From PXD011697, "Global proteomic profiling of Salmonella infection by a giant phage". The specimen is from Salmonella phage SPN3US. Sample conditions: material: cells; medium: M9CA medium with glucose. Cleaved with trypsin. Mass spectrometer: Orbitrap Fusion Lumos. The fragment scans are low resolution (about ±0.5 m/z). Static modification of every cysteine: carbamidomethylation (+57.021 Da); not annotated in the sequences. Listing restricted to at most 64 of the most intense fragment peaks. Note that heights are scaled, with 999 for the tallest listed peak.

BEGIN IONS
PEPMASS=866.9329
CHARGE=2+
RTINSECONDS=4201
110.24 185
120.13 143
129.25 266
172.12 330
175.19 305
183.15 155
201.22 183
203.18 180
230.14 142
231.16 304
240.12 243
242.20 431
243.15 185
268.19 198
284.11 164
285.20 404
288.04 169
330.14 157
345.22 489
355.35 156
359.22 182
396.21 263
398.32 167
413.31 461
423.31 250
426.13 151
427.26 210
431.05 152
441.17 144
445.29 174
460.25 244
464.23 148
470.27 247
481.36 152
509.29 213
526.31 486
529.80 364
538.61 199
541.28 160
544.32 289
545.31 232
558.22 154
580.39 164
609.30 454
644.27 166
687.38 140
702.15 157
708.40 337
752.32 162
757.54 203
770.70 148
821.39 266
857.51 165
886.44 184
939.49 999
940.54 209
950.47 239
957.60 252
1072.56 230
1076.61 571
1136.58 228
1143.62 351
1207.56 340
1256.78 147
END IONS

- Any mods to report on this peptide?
  Yes, the following: oxidation on M15.

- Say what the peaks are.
  172.12: b2 | 175.19: y1 | 268.19: b3-NH3 | 285.20: b3 | 396.21: b4-NH3 | 413.31: b4 | 423.31: y3 | 509.29: b5-NH3 | 526.31: b5 | 580.39: b6-NH3 | 609.30: y5 | 708.40: y6 | 821.39: y7 | 950.47: y8 | 1136.58: y10 | 1207.56: y11

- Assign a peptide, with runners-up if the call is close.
    GNLQIADAELVGETM(ox)R (99%)

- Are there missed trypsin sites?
  No site was missed.